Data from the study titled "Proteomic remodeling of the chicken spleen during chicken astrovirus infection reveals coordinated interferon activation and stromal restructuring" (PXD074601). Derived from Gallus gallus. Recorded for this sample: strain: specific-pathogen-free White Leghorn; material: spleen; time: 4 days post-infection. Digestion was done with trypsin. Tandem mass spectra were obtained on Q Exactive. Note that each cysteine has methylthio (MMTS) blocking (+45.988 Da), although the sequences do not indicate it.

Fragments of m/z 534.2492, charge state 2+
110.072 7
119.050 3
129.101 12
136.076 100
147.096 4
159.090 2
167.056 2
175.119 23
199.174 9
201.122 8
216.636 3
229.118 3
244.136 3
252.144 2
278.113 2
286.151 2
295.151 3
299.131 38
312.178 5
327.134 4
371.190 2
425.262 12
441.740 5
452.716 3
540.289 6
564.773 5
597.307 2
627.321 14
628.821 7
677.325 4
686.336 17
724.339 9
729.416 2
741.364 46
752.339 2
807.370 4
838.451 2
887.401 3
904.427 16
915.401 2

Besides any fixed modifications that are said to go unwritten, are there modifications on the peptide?
The answer is no.

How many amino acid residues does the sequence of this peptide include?
Its length is 8 residues.

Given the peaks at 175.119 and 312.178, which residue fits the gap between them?
Difference 137.059, in line with histidine (H) (residue mass 137.059).

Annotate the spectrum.
ion	m/z
H immonium	110.072
Y immonium	136.076
y1	175.119
DI-CO internal	201.122
DI internal	229.118
YN internal	278.113
y2-NH3	295.151
y2	312.178
b2	327.134
y6²⁺	371.190
y3	425.262
y7²⁺	452.716
y4	540.289
y5	627.321
y6-NH3	724.339
y6	741.364
y7-NH3	887.401
y7	904.427

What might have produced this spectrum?
1) YYNSDIHR: high

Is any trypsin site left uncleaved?
None were missed.